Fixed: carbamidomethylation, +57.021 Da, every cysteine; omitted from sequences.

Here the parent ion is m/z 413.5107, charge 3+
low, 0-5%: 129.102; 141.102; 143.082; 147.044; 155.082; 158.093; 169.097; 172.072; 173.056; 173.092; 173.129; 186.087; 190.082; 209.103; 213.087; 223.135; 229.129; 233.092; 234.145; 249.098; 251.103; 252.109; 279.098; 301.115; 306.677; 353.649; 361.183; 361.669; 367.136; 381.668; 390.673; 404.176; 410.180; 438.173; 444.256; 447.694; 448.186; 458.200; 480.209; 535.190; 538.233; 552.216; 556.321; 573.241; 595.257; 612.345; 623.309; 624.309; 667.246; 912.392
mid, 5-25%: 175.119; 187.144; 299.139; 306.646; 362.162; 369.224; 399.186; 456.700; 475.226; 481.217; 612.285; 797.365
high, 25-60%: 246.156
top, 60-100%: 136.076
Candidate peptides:
1. YYDGQHNDAR, probability 99%
Modified residues: none
Chemical formula: C52H71N17O19
Precursor error: -0.8 ppm
Cleavages seen: 8 of 9
From protein: Glycerol-3-phosphate dehydrogenase, mitochondrial (GPD2, P43304)
Neutral mass: 1237.510 Da
Stretches of unproven order: G4-Q5
Matched peaks:
136.076: Y immonium
246.156: y2
612.285: y5
475.226: y4
306.646: y5²⁺
299.139: a2
175.119: y1
399.186: y7²⁺
456.700: y8²⁺
362.162: y6-NH3²⁺
797.365: y7
279.098: internal YD
912.392: y8
361.183: y3
448.186: y8-NH3²⁺
367.136: internal HND
251.103: internal YD-CO
390.673: y7-NH3²⁺
229.129: y2-NH3
173.056: internal DG
301.115: internal DGQ
252.109: internal HN
458.200: y4-NH3
438.173: internal DGQH
538.233: y9²⁺
361.669: y6-H2O²⁺
595.257: y5-NH3
158.093: y1-NH3
447.694: y8-H2O²⁺
186.087: internal GQ

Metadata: This sample is of Homo sapiens origin. Recorded for this sample: clinical group: histologically normal; time: adult; material: monocytes; extract: basic reversed-phase peptide fractionation; method: basic reversed-phase fractionation, LTQ Orbitrap Elite; fraction: 09. Note that fragmentation was by HCD.